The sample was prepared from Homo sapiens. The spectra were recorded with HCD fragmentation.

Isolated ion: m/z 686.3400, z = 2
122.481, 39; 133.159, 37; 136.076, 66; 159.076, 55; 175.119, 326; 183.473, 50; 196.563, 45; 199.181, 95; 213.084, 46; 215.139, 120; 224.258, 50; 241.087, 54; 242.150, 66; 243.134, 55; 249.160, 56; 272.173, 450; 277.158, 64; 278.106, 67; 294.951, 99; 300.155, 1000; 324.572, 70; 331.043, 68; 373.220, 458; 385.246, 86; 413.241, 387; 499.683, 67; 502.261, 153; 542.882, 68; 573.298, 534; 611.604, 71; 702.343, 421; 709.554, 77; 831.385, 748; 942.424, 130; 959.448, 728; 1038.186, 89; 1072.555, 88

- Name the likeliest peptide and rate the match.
  ADLLQEEAETPR
Reliability: 99%
Could also be: n/a

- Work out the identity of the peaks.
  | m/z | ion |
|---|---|
| 175.12 | y(1) |
| 272.17 | y(2) |
| 373.22 | y(3) |
| 502.26 | y(4) |
| 573.30 | y(5) |
| 702.34 | y(6) |
| 831.39 | y(7) |
| 959.45 | y(8) |
| 300.16 | b(3) |
| 413.24 | b(4) |
| 942.42 | y(8)-NH3 |
| 159.08 | a(2) |
| 385.25 | a(4) |
| 242.15 | LQ internal |